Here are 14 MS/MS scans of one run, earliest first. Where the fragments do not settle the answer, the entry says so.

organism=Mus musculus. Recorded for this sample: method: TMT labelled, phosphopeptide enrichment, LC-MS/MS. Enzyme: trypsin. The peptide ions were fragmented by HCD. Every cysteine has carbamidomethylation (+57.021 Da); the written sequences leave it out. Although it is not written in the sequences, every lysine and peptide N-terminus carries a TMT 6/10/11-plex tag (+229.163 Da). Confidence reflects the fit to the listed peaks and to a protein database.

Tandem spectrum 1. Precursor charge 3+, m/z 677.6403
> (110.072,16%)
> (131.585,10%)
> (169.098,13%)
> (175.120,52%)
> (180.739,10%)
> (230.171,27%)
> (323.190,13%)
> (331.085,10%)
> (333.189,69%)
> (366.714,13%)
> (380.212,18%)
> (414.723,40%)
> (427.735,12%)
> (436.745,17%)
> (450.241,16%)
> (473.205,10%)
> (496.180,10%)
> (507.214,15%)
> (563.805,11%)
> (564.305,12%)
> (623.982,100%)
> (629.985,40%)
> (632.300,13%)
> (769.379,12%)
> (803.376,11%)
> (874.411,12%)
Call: VCRNS[Phospho]APASM[Oxidation]SPDGTR [fairly confident]
Organism: Mus musculus
Annotated peaks:
333.189,y3
175.120,y1
414.723,b5-H3PO4++
230.171,whole tag
380.212,b4++
450.241,b6-H3PO4++
632.300,y6
323.190,b3++

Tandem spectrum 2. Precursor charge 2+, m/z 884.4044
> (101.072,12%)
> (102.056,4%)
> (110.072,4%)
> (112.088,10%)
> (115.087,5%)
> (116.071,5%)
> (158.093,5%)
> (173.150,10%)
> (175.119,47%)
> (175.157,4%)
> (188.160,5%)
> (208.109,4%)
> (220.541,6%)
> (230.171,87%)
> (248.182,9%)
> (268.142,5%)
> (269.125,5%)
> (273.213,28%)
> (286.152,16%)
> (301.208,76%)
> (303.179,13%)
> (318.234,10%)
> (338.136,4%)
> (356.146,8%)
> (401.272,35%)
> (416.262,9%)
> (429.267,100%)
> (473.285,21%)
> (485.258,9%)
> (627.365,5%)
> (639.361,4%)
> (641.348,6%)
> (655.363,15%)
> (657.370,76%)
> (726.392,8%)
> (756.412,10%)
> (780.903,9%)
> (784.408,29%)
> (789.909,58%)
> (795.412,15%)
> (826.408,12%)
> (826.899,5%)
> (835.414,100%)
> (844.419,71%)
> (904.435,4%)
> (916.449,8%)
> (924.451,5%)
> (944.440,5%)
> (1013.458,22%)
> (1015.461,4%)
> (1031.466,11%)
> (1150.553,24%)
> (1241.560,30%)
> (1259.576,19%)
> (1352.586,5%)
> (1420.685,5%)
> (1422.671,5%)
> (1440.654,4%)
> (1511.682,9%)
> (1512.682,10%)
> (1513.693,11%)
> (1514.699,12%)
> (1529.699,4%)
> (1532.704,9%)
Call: AQPEECS[Phospho]PSGLQR [confident]
Organism: Mus musculus
Annotated peaks:
429.267,b2
835.414,prec-H3PO4++
230.171,whole tag
301.208,b1
657.370,y6
175.119,y1
401.272,a2
1241.560,y11-H3PO4
784.408,b5
273.213,a1
1013.458,b7-H3PO4
473.285,y4
286.152,y2-NH3
655.363,b4
303.179,y2
101.072,imm. Q
112.088,imm. R-NH3
756.412,a5
416.262,y3
356.146,PEE internal
916.449,a6
726.392,y7-H3PO4
627.365,a4
158.093,y1-NH3
944.440,b6
1015.461,y9-H3PO4
102.056,imm. E
338.136,PEE-H2O internal
639.361,y6-H2O

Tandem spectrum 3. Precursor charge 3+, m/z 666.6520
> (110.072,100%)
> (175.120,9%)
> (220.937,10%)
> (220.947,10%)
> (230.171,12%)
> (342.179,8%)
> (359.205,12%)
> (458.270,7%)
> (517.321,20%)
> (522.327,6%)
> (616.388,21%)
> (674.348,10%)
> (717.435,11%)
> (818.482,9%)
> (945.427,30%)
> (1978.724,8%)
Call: VSTVTTHSS[Phospho]DSEVPSR [tentative] / VSTVTTHS[Phospho]SDSEVPSR [tentative]
Too few site-determining ions to place the modification firmly.
Organism: Mus musculus
Annotated peaks, assuming the first:
110.072,imm. H
945.427,y9-H3PO4
616.388,b4
517.321,b3
359.205,y3
230.171,whole tag
717.435,b5
674.348,y6
175.120,y1
818.482,b6
342.179,y3-NH3
458.270,y4

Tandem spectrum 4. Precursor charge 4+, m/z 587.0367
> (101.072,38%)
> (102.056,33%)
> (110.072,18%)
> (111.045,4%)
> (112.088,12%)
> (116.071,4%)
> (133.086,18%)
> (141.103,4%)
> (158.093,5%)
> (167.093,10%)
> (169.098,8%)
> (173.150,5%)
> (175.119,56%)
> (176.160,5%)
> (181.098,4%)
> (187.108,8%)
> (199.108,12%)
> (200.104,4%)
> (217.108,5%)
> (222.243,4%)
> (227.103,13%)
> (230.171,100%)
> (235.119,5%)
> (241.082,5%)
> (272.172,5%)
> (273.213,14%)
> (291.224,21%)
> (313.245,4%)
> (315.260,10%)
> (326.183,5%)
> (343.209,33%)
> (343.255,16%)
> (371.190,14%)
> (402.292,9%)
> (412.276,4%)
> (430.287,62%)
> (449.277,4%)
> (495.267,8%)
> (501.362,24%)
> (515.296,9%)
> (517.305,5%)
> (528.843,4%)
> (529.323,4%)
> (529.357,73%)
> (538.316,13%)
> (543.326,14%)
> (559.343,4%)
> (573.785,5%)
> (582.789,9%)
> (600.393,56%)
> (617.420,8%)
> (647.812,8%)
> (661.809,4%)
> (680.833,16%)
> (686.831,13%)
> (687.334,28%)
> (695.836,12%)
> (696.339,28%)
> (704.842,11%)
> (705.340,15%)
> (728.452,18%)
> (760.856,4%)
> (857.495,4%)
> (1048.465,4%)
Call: LSVAQEPETCRPHST[Phospho]PAR [tentative] / LSVAQEPETCRPHS[Phospho]TPAR [doubtful] / LSVAQEPET[Phospho]CRPHSTPAR [doubtful]
Too few site-determining ions to place the modification firmly.
Annotated peaks, assuming the first:
230.171,whole tag
529.357,b3
430.287,b2
600.393,b4
175.119,y1
101.072,imm. Q
102.056,imm. E
343.209,y3
501.362,a3
110.072,imm. H
728.452,b5
343.255,b1
227.103,EP internal
199.108,EP-CO internal
695.836,y12-H3PO4++
112.088,imm. R-NH3
315.260,a1
402.292,a2
187.108,SV internal
169.098,PA internal
235.119,PH internal
326.183,y3-NH3
158.093,y1-NH3
141.103,PA-CO internal
200.104,AQ internal
857.495,b6
412.276,b2-H2O

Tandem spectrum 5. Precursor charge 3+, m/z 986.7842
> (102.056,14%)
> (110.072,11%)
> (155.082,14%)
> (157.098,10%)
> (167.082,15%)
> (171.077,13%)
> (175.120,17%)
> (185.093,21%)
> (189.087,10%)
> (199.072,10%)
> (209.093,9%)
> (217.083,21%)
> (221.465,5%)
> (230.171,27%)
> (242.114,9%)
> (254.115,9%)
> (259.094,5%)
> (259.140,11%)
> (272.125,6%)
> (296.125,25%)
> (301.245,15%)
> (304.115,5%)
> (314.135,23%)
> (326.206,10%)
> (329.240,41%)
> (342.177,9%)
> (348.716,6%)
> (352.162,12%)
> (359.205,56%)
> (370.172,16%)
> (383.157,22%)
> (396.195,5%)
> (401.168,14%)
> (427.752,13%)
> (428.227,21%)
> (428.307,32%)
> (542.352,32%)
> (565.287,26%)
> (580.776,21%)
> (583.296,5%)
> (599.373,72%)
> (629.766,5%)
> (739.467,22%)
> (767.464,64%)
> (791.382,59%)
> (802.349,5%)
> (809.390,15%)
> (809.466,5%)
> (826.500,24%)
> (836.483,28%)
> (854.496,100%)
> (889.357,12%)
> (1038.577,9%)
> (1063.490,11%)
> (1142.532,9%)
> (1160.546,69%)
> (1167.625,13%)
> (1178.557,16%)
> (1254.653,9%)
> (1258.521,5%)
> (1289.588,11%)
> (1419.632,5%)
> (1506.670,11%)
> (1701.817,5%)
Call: VVNGPASPSESTSEEPGSQPEHS[Phospho]PSR [confident]
Organism: Mus musculus
Annotated peaks:
854.496,b7
599.373,b4
1160.546,y11-H3PO4
767.464,b6
791.382,y7-H3PO4
359.205,y3
329.240,b1
542.352,b3
428.307,b2
836.483,b7-H2O
230.171,whole tag
565.287,y5-H3PO4
296.125,PSE-H2O internal
826.500,a7
314.135,PSE internal
739.467,a6
428.227,y4-H3PO4
185.093,SP internal
217.083,SE internal
580.776,y11-H3PO4++
175.120,y1
370.172,PGSQ internal
301.245,a1
167.082,SP-H2O internal
102.056,imm. E
155.082,GP internal
401.168,SPSE internal
1167.625,b10
171.077,ST-H2O internal
889.357,y7
110.072,imm. H
1289.588,y12-H3PO4
1063.490,y10-H3PO4
157.098,SP-CO internal
199.072,SE-H2O internal
189.087,ST internal
342.177,y3-NH3
1254.653,b11
254.115,SPS-H2O internal
242.114,PGS internal
1038.577,b9
272.125,SPS internal
259.094,EE internal
629.766,y11++
1258.521,y11
304.115,SES internal
396.195,y7-H3PO4++

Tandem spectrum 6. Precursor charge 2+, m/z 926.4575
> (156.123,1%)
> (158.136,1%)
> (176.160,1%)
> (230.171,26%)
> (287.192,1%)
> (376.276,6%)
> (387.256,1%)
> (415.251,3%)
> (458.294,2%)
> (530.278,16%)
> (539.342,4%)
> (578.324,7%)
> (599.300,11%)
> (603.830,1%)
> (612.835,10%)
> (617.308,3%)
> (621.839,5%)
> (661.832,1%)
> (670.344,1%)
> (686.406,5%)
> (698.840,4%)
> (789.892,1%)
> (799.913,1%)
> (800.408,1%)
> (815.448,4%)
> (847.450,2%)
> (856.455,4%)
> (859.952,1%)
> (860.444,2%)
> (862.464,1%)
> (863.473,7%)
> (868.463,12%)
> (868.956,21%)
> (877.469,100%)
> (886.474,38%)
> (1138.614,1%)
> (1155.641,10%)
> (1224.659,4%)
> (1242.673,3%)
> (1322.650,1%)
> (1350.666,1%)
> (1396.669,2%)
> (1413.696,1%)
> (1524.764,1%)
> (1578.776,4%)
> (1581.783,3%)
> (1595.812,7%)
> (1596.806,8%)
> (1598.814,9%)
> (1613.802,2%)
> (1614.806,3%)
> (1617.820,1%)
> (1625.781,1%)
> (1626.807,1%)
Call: GQDS[Phospho]PSREFYK [confident]
Organism: Mus musculus
Annotated peaks:
877.469,prec-H3PO4++
230.171,whole tag
530.278,b3
599.300,b4-H3PO4
612.835,y8-H3PO4++
1155.641,y7
578.324,y7++
376.276,y1
686.406,y3
1224.659,y8-H3PO4
815.448,y4
539.342,y2
617.308,PSREF internal
415.251,b2
287.192,b1
670.344,y9-H3PO4++
387.256,a2
1138.614,y7-NH3
1322.650,y8

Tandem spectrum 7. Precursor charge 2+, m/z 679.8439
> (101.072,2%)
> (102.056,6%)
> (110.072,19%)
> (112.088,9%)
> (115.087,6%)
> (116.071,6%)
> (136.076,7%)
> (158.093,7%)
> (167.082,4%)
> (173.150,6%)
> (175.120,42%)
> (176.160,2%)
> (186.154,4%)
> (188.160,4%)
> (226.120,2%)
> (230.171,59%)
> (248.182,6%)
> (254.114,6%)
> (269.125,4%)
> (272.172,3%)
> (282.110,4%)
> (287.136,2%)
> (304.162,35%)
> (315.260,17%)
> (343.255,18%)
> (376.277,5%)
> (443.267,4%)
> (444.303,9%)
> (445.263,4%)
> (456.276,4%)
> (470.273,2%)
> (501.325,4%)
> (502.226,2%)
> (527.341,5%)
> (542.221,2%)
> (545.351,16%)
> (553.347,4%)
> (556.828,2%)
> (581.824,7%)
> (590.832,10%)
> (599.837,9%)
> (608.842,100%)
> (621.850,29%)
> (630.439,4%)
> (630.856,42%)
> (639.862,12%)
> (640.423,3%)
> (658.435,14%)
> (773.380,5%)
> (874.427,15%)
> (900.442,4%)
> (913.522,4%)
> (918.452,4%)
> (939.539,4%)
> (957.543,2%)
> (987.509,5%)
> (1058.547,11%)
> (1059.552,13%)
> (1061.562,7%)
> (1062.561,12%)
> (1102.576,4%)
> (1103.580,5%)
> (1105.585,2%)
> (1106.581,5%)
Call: ITTLTS[Phospho]EER [fairly confident] / ITTLT[Phospho]SEER [doubtful]
Too few site-determining ions to place the modification firmly.
Organism: Mus musculus
Annotated peaks, assuming the first:
230.171,whole tag
630.856,prec-H3PO4++
175.120,y1
304.162,y2
343.255,b1
315.260,a1
545.351,b3
658.435,b4
112.088,imm. R-NH3
444.303,b2
158.093,y1-NH3
102.056,imm. E
527.341,b3-H2O
630.439,a4
918.452,y8-H3PO4
640.423,b4-H2O
287.136,y2-NH3
957.543,b7-H3PO4
502.226,y4-H3PO4

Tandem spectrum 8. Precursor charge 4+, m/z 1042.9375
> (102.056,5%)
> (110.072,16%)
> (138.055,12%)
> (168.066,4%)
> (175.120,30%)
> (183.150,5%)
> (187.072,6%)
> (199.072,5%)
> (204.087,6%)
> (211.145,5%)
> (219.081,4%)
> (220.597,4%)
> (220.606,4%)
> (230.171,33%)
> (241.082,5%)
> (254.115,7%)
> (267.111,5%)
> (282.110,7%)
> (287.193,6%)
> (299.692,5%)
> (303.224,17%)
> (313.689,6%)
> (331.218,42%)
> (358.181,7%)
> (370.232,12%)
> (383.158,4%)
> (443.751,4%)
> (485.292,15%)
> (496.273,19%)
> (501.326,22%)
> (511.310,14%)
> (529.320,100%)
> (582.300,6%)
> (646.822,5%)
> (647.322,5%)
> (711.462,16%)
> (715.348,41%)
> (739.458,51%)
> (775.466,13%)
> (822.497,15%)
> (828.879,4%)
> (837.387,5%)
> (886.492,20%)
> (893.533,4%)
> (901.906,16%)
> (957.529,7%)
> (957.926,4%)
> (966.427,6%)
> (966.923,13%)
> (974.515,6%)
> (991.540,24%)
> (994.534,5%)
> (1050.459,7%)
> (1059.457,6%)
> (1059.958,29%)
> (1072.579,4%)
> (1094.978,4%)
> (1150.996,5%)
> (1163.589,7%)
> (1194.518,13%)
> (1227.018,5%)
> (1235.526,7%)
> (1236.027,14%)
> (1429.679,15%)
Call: TPTPLM[Oxidation]ANDS[Phospho]TETS[Phospho]EAGEEEEDHEGDSENKER [doubtful] / TPTPLM[Oxidation]ANDS[Phospho]T[Phospho]ETSEAGEEEEDHEGDSENKER [doubtful] / TPTPLM[Oxidation]ANDS[Phospho]TET[Phospho]SEAGEEEEDHEGDSENKER [doubtful] / TPTPLM[Oxidation]ANDST[Phospho]ETS[Phospho]EAGEEEEDHEGDSENKER [doubtful]
Too few site-determining ions to place the modification firmly.
Annotated peaks, assuming the first:
529.320,b3
739.458,b5
331.218,b1
715.348,y10++
230.171,whole tag
175.120,y1
991.540,y6
501.326,a3
886.492,b6
496.273,y6++
303.224,a1
901.906,y13++
711.462,a5
110.072,imm. H
1429.679,y10
822.497,b6-CH4SO
511.310,b3-H2O
966.923,y14++ iso1
775.466,y4
1163.589,y8
358.181,PLM[Oxidation] internal
1050.459,y16-H2O++
957.529,b7
966.427,y14++
1059.457,y16++
974.515,y6-NH3
187.072,GE internal
582.300,y8++
211.145,PL internal
837.387,y12++
102.056,imm. E
1150.996,y18-NH3++
647.322,y9++ iso1
267.111,HE internal
183.150,PL-CO internal
646.822,y9++
893.533,b7-CH4SO
1094.978,y17++
828.879,y12-NH3++
219.081,M[Oxidation]A internal
443.751,y5-H2O++

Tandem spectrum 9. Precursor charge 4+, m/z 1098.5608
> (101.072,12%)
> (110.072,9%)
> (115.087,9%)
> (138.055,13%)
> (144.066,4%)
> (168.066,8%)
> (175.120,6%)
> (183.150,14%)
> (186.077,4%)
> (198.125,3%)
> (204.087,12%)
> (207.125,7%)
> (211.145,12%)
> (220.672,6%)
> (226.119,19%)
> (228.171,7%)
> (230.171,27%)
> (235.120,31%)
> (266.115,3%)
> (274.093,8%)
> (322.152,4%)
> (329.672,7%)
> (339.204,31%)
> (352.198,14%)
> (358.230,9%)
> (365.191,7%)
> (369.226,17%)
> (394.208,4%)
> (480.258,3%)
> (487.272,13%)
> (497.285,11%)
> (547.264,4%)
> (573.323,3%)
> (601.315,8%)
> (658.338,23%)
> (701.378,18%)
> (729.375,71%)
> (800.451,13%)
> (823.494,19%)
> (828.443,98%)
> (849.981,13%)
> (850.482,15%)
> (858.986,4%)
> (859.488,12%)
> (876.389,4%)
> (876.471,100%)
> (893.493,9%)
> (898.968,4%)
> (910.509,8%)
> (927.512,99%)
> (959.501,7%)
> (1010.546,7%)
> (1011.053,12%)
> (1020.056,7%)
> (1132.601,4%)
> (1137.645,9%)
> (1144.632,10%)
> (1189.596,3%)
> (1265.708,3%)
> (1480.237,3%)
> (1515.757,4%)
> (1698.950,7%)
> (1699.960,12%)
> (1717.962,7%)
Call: QENGAVVPLQAGDGEEGPAPQPHSPPSTKT[Phospho]PPANGAPPR [tentative] / QENGAVVPLQAGDGEEGPAPQPHSPPS[Phospho]TKTPPANGAPPR [doubtful] / QENGAVVPLQAGDGEEGPAPQPHSPPST[Phospho]KTPPANGAPPR [doubtful]
Too few site-determining ions to place the modification firmly.
Organism: Mus musculus
Annotated peaks, assuming the first:
876.471,y9
927.512,b7
828.443,b6
729.375,b5
235.120,PH internal
339.204,PLQ internal
230.171,whole tag
658.338,b4
226.119,PQ internal
701.378,a5
369.226,y3
850.482,y15-H3PO4++ iso1
183.150,PL-CO internal
352.198,y3-NH3
800.451,a6
849.981,y15-H3PO4++
487.272,b2
1011.053,y18-H3PO4++ iso1
211.145,PL internal
101.072,imm. Q
1699.960,y15-H3PO4 iso1
497.285,y5
110.072,imm. H
358.230,b1
893.493,y16-H3PO4++
1137.645,b9
601.315,b3
1698.950,y15-H3PO4
959.501,y10-H3PO4
207.125,PH-CO internal
1010.546,y18-H3PO4++
175.120,y1
547.264,PQPHS internal
322.152,PHS internal
898.968,y15++
394.208,PAPQ internal
480.258,y5-NH3
573.323,a3
198.125,PQ-CO internal
1265.708,b10
1480.237,b28-H2O++

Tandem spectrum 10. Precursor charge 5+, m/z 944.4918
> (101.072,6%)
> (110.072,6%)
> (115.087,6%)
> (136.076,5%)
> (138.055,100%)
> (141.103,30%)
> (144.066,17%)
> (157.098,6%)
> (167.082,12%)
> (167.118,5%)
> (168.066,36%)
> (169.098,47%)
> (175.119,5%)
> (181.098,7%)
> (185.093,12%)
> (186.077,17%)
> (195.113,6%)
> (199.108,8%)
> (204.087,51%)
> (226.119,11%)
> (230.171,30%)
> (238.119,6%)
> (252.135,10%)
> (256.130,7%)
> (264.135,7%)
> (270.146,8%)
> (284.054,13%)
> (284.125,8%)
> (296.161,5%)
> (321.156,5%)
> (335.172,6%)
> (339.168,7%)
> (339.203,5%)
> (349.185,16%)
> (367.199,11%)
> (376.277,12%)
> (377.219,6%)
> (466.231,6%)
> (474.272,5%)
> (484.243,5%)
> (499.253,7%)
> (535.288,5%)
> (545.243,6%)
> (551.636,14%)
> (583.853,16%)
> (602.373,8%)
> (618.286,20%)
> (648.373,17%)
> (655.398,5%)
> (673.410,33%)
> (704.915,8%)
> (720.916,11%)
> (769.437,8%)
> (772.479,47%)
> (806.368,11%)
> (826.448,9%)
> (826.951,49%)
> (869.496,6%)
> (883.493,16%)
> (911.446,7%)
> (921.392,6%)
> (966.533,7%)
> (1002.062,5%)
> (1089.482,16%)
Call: VKEVHDELEDLPS[Phospho]PPPPLSPPPTTS[Phospho]PHKQTEDK [doubtful] / VKEVHDELEDLPS[Phospho]PPPPLS[Phospho]PPPTTSPHKQTEDK [doubtful] / VKEVHDELEDLPSPPPPLS[Phospho]PPPTTS[Phospho]PHKQTEDK [doubtful] / VKEVHDELEDLPS[Phospho]PPPPLSPPPT[Phospho]TSPHKQTEDK [doubtful]
Too few site-determining ions to place the modification firmly.
Annotated peaks, assuming the first:
826.951,b10++
230.171,whole tag
648.373,b7++
883.493,b11++
583.853,b6++
551.636,b10+++
376.277,y1
720.916,y8++
769.437,b9++
704.915,b8++
966.533,b13-H3PO4++
110.072,imm. H
101.072,imm. Q
1002.062,y14-H3PO4++

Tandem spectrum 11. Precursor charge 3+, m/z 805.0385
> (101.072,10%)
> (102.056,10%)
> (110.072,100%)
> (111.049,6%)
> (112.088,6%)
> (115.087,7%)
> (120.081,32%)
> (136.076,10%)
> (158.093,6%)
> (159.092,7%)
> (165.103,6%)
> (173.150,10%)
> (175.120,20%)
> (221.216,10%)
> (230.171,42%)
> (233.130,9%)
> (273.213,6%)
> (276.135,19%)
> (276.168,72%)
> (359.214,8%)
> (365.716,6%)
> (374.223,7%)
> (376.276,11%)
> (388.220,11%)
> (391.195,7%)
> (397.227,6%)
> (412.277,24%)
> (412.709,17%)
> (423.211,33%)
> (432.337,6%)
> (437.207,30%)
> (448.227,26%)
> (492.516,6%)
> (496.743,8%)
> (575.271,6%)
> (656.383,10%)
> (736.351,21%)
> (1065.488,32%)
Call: S[Phospho]LPEHFQAEPYGLEDDTR [fairly confident]
Organism: Mus musculus
Annotated peaks:
110.072,imm. H
276.168,y2
230.171,whole tag
120.081,imm. F
1065.488,y9
437.207,b5++
412.277,b2-H3PO4
736.351,b4
175.120,y1
276.135,FQ internal
388.220,b5-H3PO4++
102.056,imm. E
136.076,imm. Y
101.072,imm. Q
391.195,y3
112.088,imm. R-NH3
158.093,y1-NH3

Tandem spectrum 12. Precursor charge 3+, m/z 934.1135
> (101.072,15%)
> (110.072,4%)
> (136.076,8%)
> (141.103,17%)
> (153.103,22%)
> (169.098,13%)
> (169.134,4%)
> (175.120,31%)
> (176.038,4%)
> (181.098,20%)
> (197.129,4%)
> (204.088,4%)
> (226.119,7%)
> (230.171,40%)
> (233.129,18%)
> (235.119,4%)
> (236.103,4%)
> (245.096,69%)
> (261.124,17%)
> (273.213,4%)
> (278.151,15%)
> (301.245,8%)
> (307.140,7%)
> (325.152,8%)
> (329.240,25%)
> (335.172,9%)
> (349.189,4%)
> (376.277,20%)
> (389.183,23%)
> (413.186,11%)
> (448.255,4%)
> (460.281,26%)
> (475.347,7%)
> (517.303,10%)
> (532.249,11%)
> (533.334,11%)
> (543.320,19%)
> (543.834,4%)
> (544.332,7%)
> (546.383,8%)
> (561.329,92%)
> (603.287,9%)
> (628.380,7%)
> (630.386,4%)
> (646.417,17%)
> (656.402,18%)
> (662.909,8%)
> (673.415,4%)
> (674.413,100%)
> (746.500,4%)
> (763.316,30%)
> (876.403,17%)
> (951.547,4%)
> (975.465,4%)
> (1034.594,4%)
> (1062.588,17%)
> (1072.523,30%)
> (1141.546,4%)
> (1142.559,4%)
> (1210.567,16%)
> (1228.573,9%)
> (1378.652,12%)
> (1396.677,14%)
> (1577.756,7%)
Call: VMTIPYQPM[Oxidation]PASS[Phospho]PVICAGGQDR [fairly confident] / VMTIPYQPM[Oxidation]PAS[Phospho]SPVICAGGQDR [doubtful]
Too few site-determining ions to place the modification firmly.
Organism: Mus musculus
Annotated peaks, assuming the first:
674.413,b4
561.329,b3
245.096,PM[Oxidation] internal
230.171,whole tag
175.120,y1
763.316,y7
1072.523,y10
460.281,b2
329.240,b1
389.183,PYQ internal
543.320,b3-H2O
656.402,b4-H2O
233.129,PY-CO internal
141.103,PA-CO internal
261.124,PY internal
1062.588,b7
876.403,y8
646.417,a4
101.072,imm. Q
1396.677,y14-H3PO4
169.098,PA internal
532.249,y5
413.186,PM[Oxidation]PA internal
533.334,a3
603.287,y6
1228.573,y12-H3PO4
301.245,a1
136.076,imm. Y
226.119,QP internal
1142.559,y11-H3PO4 iso1
1034.594,a7
169.134,PV-CO internal
1141.546,y11-H3PO4
197.129,PV internal
975.465,y9

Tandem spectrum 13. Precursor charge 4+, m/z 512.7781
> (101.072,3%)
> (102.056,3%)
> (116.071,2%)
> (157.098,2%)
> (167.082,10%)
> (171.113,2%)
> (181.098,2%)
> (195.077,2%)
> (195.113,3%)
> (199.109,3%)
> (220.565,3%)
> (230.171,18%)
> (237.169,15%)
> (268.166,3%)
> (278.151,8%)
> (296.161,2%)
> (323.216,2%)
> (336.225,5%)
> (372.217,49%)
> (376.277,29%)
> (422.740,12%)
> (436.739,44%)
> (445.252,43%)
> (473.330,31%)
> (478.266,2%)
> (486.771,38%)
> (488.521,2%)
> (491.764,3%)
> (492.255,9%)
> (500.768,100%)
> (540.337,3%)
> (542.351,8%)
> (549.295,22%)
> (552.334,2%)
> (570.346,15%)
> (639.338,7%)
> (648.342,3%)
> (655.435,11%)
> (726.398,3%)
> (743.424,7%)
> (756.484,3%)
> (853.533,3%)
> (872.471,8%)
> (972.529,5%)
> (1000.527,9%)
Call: RLEDEQPPTLS[Phospho]PK [confident]
Organism: Mus musculus
Annotated peaks:
500.768,b6++
372.217,b4++
436.739,b5++
473.330,y2
376.277,y1
549.295,b7++
230.171,whole tag
237.169,y2++
655.435,y4-H3PO4
1000.527,b6
492.255,b6-NH3++
278.151,PPT-H2O internal
872.471,b5
542.351,y3-H3PO4
743.424,b4
639.338,b9-H2O++
972.529,a6
726.398,b4-NH3
101.072,imm. Q
648.342,b9++
853.533,y6-H3PO4
491.764,b6-H2O++
195.113,PP internal
199.109,PT internal
102.056,imm. E
756.484,y5-H3PO4
296.161,PPT internal
181.098,PT-H2O internal
171.113,PT-CO internal

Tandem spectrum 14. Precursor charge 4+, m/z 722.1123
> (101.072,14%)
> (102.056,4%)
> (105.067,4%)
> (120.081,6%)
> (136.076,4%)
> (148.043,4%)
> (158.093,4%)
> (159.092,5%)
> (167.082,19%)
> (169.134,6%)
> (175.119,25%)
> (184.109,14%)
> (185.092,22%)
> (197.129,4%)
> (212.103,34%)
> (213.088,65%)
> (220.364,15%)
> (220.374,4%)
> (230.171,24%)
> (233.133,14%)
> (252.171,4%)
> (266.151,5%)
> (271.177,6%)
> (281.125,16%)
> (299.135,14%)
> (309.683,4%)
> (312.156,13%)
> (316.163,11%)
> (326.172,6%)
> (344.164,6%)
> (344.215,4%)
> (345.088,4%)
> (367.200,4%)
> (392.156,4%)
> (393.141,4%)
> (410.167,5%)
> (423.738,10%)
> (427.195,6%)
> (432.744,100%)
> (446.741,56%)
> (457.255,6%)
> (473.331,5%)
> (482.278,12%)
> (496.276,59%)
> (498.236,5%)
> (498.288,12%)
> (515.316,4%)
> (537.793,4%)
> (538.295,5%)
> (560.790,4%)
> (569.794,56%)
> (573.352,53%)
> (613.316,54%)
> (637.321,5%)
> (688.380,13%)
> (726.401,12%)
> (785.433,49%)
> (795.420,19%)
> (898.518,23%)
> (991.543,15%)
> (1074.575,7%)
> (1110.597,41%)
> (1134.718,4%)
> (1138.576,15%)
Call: GGPGDIS[Phospho]PVM[Oxidation]LPNSQPDLPDVWLR [confident]
Organism: Mus musculus
Annotated peaks:
613.316,b5
573.352,y4
785.433,y6
1110.597,y9
212.103,GPG internal
175.119,y1
230.171,whole tag
898.518,y7
795.420,b7-H3PO4
281.125,PNS-H2O internal
991.543,b9-H3PO4
1138.576,b10-H3PO4
299.135,PNS internal
101.072,imm. Q
312.156,PDV internal
688.380,y5
726.401,b6
498.288,b4
344.164,PVM[Oxidation] internal
271.177,y2-NH3
326.172,PDL internal
457.255,y3-NH3
427.195,PNSQ internal
637.321,PDLPDV internal
498.236,PDVW internal
159.092,imm. W
158.093,y1-NH3
344.215,b2